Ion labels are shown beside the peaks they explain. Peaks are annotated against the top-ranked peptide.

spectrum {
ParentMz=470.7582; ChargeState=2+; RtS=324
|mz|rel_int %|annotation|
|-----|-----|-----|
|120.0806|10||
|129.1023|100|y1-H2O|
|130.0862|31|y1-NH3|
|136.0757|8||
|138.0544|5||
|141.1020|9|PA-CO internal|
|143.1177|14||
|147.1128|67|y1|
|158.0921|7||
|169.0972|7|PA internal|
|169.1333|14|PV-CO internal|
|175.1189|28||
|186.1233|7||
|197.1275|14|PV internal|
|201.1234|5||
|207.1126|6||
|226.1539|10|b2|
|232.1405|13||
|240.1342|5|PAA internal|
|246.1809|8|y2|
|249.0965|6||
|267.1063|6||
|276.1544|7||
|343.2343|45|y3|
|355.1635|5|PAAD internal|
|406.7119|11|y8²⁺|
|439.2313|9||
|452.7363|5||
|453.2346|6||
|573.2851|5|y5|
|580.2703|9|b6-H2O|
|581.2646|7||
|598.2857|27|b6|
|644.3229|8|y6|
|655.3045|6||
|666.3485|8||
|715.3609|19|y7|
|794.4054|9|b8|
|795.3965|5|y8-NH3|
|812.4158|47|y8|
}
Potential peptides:
#1 KPAADDPVK, 99%
Elemental formula: C41H69N11O14; Calculated monoisotopic mass: 939.5025 Da; Intensity explained: 74%

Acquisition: The material is from Arabidopsis thaliana. The enzyme used for digestion was trypsin. Instrument: Orbitrap Exploris 480; fragmentation: HCD.